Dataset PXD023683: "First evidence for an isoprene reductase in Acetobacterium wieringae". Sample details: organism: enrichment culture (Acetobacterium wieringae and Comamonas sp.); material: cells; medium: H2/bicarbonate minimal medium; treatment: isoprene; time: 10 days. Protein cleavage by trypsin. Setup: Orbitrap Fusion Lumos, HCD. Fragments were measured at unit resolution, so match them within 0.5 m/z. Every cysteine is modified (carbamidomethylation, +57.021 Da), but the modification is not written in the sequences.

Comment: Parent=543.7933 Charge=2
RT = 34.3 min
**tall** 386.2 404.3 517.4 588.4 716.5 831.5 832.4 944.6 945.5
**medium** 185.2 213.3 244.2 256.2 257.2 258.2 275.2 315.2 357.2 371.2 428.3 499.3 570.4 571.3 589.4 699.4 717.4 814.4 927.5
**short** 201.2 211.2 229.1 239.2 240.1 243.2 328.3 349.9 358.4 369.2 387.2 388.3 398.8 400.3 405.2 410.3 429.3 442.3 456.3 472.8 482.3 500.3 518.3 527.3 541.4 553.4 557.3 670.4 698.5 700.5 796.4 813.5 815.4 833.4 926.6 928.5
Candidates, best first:
  [Carbamyl]-VIDQAIEQK 80%
  something else 20%
Neutral mass: 1085.572 Da
Labelled peaks: 256.2 [b2], 258.2 [y2-NH3], 275.2 [y2], 371.2 [b3], 386.2 [y3-H2O], 404.3 [y3], 405.2 [y3 M+1], 472.8 [y8++], 482.3 [b4-NH3], 517.4 [y4], 518.3 [y4 M+1], 553.4 [b5-NH3], 570.4 [b5], 588.4 [y5], 589.4 [y5 M+1], 698.5 [y6-H2O], 699.4 [y6-NH3], 700.5 [y6-NH3 M+1], 716.5 [y6], 717.4 [y6 M+1], 813.5 [y7-H2O], 814.4 [y7-NH3], 815.4 [y7-NH3 M+1], 831.5 [y7], 832.4 [y7 M+1], 926.6 [y8-H2O], 927.5 [y8-NH3], 928.5 [y8-NH3 M+1], 944.6 [y8], 945.5 [y8 M+1]